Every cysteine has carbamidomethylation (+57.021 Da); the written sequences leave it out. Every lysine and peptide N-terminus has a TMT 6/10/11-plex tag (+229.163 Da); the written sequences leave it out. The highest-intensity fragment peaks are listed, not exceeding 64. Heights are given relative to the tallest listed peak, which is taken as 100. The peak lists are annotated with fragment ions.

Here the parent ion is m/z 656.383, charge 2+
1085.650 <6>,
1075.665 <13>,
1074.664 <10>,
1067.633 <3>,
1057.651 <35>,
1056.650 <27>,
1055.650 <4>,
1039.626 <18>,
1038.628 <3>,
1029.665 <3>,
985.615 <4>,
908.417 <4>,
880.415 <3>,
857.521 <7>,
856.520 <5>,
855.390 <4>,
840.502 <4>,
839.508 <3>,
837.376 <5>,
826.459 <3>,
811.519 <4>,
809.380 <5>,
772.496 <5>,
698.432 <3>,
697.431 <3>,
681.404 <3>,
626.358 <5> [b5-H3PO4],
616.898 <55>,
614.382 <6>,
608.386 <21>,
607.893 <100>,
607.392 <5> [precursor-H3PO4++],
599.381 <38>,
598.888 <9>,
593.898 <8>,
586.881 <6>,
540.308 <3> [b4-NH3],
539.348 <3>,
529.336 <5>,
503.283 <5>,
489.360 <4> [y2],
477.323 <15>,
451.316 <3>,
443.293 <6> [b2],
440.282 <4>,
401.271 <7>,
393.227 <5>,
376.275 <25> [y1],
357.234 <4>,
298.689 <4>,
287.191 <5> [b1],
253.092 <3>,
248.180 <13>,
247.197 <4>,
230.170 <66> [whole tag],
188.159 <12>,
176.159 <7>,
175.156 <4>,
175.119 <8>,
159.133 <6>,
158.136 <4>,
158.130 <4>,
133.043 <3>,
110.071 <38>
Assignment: GRGGS(+79.97)VIK (fairly confident, 90%)
Formula: C48[13C]8H101N14[15N]2O17P
Monoisotopic mass: 1310.7477 Da
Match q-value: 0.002
Protein: Sprouty-related, EVH1 domain-containing protein 2 (SPRED2, Q7Z698)
Measured neutral mass: 1310.751 Da

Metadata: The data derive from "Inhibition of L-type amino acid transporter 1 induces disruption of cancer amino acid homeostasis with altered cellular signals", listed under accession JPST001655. Taxon: Homo sapiens. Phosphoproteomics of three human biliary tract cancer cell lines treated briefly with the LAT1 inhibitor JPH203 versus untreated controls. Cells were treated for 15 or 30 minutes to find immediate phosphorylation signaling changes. Experimental condition: material: biliary tract cancer cells; strain: KKU-213; time: 30 min; extract: Fe(III)-IMAC phosphopeptide enrichment. For digestion, trypsin was used. Data acquired on Q Exactive.